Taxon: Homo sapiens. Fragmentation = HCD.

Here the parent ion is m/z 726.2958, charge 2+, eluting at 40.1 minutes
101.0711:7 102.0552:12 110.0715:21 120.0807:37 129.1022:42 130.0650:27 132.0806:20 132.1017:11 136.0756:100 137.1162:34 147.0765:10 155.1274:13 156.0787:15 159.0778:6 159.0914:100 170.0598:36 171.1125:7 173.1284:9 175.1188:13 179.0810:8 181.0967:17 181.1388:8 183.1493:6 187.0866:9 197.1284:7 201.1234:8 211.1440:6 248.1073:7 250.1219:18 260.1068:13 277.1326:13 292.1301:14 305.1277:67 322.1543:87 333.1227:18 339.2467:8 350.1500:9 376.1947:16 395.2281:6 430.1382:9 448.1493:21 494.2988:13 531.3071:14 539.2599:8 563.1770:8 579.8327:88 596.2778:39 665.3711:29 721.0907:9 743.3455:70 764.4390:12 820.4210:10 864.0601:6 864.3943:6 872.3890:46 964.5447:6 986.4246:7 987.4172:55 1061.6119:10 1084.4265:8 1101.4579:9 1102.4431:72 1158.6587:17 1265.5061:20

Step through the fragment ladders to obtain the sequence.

The neutral mass is 1450.577 Da for the 2+ precursor at m/z 726.2958.

y-ion series, C-terminus onward, starting at 19.018 (water plus a proton):
y1 175.1188: +156.1010 = R
y3 376.1947: +201.0759 = possibly N + S (order not shown)
y4 539.2599: +163.0652 = Y
y5 596.2778: +57.0179 = G
y6 743.3455: +147.0677 = F
y7 872.3890: +129.0435 = E
y8 987.4172: +115.0282 = tentatively D
y9 1102.4431: +115.0259 = D
y10 1265.5061: +163.0630 = Y
Going from the last y ion to the whole peptide (MH+): 186.08 = W

That gives WYD<gap 115.0282>EFGY<gap 201.0759>R; these steps do not settle the rest.

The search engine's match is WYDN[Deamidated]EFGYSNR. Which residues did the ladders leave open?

N[Deamidated] accounts for the 115.0282 gap (calc. 115.027).
SN accounts for the 201.0759 gap (calc. 201.075).
The whole peptide comes to 1450.579 Da, against 1450.577 measured.

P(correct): 99%
Explained peaks: Imm-E (102.0552), Imm-F (120.0807), Imm-Y (136.0756), Imm-W (159.0914), y_1 (175.1188), a_2 (322.1543), b_2 (350.1500), y_3 (376.1947), y_4 (539.2599), b_4-NH3 (563.1770), y_5 (596.2778), y_6 (743.3455), y_7 (872.3890), y_8 (987.4172), y_9-H2O (1084.4265), y_9 (1102.4431), y_10 (1265.5061)